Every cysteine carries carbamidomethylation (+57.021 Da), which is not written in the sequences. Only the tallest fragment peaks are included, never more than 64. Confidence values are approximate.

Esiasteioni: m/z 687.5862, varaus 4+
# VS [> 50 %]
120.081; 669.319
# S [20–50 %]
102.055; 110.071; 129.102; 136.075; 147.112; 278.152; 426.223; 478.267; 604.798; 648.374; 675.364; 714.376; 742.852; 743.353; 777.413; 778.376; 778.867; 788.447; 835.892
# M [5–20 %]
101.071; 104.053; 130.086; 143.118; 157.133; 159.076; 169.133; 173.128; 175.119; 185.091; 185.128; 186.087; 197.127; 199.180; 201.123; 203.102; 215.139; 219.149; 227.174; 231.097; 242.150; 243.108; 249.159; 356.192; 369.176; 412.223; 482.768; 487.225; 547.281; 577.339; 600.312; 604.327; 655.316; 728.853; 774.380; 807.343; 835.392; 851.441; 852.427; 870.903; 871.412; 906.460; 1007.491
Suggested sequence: LRSELDHLEDEFANATEEAVSIMK 99%
Modified residues: none; Monoisotopic mass: 2746.3120 Da; Mass error: +1.4 ppm; Explained intensity: 70%; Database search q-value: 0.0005; From protein: Gvp36 protein (DASC09_048980, A0AAV5QTW2); Location: 239-262; Neutral mass: 2746.316 Da; Residues whose order the peaks leave open: L1-D6, S21-I22
Assignments: {"147.112": "y1", "278.152": "y2", "478.267": "y4", "577.339": "y5", "648.374": "y6", "777.413": "y7", "906.460": "y8", "1007.491": "y9", "714.376": "b6", "851.441": "b7", "426.223": "b7^2+", "482.768": "b8^2+", "547.281": "b9^2+", "604.798": "b10^2+", "669.319": "b11^2+", "742.852": "b12^2+", "778.376": "b13^2+", "835.392": "b14^2+", "870.903": "b15^2+", "129.102": "y1-H2O", "130.086": "y1-NH3", "173.128": "internal SI-CO", "186.087": "internal AN", "201.123": "internal SI", "203.102": "internal TE-CO", "231.097": "internal TE", "102.055": "immonium E", "104.053": "immonium M", "110.071": "immonium H", "120.081": "immonium F", "743.353": "b12^2+ isotope", "835.892": "b14^2+ isotope", "871.412": "b15^2+ isotope"}

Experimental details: Digested with trypsin. Instrument used: Q Exactive. Fragmentation used: HCD.